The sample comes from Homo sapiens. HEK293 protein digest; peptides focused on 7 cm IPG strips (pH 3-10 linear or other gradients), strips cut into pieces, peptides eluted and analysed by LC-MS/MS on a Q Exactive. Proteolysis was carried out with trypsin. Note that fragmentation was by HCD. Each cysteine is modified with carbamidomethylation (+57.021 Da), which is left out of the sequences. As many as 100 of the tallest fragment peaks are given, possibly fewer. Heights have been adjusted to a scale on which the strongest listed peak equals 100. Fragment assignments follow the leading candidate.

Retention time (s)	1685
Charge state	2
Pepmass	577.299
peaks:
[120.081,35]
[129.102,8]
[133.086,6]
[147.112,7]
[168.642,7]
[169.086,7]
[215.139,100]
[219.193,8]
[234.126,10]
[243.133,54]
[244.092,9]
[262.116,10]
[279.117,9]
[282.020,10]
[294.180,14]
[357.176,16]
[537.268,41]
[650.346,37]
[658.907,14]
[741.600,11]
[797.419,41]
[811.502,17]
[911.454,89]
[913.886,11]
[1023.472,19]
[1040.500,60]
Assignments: y1 +K 147.11, y2 +F 294.18, y4 +NE 537.27, y5 +L 650.35, y6 +F 797.42, y7 +N 911.45, y8 +Q[Deamidated] 1040.50, b2 +IQ[Deamidated] 243.13, b3 +N 357.18, y1-H2O 129.10, y8-NH3 1023.47, a2 215.14, int Q[Deamidated]N 244.09, int NF 262.12, imm. F 120.08
Putative IDs: {"IQ[Deamidated]NFLNEFK": 0.99}
Calculated monoisotopic mass: 1152.5815 Da
Organism: Homo sapiens
Observed mass: 1152.583 Da
Order not fixed by the main ion series: N6-E7